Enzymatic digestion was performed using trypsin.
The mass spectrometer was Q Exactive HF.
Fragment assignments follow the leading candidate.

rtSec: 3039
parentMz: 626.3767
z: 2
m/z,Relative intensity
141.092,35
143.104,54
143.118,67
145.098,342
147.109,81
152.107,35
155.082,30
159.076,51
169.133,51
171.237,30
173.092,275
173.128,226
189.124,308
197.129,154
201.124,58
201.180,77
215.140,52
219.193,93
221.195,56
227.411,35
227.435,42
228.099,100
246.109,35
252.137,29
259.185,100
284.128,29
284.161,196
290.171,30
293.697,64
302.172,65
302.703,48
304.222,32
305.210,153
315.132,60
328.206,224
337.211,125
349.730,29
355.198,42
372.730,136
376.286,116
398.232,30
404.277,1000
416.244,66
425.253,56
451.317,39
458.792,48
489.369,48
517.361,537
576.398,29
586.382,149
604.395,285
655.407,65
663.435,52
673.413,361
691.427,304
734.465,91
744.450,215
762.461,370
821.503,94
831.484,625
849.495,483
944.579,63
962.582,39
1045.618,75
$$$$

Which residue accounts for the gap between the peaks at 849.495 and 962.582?
Delta = 113.087; match: leucine or isoleucine (L/I) (residue mass 113.084).

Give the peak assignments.
145.098 int. TA-CO; 155.082 int. TA-H2O; 159.076 int. SA; 173.092 int. TA; 173.128 int. LS-CO; 189.124 y2; 197.129 int. LT-H2O; 201.124 int. LS; 215.140 int. LT; 228.099 int. SSA-H2O; 246.109 int. SSA; 284.161 int. SLT-H2O; 290.171 y3; 302.172 int. SLT; 305.210 tag ion; 376.286 a1; 404.277 b1; 489.369 a2; 517.361 b2; 576.398 a3; 586.382 b3-H2O; 604.395 b3; 663.435 a4; 673.413 b4-H2O; 691.427 b4; 734.465 a5; 744.450 b5-H2O; 762.461 b5; 821.503 a6; 831.484 b6-H2O; 849.495 b6; 944.579 b7-H2O; 962.582 b7; 1045.618 b8-H2O

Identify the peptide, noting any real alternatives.
[iTRAQ8plex]-VLSSASLTAV 99%